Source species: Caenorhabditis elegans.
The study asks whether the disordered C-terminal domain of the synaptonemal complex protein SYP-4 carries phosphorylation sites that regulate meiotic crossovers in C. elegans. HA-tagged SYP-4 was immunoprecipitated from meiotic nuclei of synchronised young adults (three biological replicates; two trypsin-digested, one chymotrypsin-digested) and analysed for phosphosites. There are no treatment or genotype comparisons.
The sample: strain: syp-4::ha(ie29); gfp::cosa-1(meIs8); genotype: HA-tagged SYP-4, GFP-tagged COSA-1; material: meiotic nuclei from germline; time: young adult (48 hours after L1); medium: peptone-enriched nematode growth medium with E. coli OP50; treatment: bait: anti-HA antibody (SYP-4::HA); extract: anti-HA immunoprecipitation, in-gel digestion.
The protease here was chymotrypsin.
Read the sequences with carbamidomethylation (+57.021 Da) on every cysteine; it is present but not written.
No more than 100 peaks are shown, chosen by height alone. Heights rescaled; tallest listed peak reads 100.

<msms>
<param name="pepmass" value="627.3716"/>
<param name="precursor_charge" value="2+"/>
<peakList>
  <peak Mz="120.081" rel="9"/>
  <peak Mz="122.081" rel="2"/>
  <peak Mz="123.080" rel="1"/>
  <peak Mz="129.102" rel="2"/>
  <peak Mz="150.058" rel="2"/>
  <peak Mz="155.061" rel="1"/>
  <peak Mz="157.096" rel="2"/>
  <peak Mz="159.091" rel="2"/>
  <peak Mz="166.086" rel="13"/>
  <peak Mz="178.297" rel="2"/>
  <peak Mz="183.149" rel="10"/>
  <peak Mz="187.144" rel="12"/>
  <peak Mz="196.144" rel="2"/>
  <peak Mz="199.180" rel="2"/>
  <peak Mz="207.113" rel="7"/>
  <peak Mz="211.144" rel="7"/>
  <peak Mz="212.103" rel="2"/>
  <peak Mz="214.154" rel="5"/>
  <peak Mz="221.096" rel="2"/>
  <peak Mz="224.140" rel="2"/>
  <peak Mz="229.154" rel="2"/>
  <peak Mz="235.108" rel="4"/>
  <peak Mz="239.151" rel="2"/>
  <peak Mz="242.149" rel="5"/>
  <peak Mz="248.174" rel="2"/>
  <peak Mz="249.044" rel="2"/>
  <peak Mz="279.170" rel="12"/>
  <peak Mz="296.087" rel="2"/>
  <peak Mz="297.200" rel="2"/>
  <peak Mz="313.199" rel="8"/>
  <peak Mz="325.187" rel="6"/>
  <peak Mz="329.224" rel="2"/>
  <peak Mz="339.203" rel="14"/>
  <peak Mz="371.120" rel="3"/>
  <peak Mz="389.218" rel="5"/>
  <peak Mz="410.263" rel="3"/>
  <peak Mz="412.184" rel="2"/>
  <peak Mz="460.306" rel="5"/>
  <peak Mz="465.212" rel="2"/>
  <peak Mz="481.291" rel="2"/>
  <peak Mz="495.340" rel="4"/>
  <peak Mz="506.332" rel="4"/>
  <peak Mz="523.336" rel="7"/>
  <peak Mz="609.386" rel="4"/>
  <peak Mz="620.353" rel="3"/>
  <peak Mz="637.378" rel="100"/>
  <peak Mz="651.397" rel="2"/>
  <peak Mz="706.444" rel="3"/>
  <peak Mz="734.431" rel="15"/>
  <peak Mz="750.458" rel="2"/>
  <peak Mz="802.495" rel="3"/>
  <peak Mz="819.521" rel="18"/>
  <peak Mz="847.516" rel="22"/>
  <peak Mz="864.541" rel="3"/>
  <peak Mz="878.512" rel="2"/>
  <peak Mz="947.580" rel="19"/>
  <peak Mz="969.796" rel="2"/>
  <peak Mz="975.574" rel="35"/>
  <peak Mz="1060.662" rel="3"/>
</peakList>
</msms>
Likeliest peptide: GVRPINPLQLF (high)
Modifications: none
Chemical formula: C59H96N16O14
Theoretical neutral mass: 1252.7292 Da
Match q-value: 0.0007
Protein match: Nucleolin homolog 1 (nucl-1, O45181)
Observed mass: 1252.729 Da
Termini: one end was not made by the enzyme
Residues whose order the peaks leave open: G1-V2, P4-I5
Peaks accounted for: y1 (166.086); y2 (279.170); b2 (157.096); b3 (313.199); b5 (523.336); b6 (637.378); b7 (734.431); b8 (847.516); b9 (975.574); y3-H2O (389.218); b6-NH3 (620.353); a2 (129.102); a5 (495.340); a6 (609.386); a8 (819.521); a9 (947.580); PI-CO internal (183.149); PI internal (211.144); NP internal (212.103); LQ-CO internal (214.154); LQ internal (242.149); PIN internal (325.187); PLQ internal (339.203); RPIN internal (481.291); imm(F) (120.081)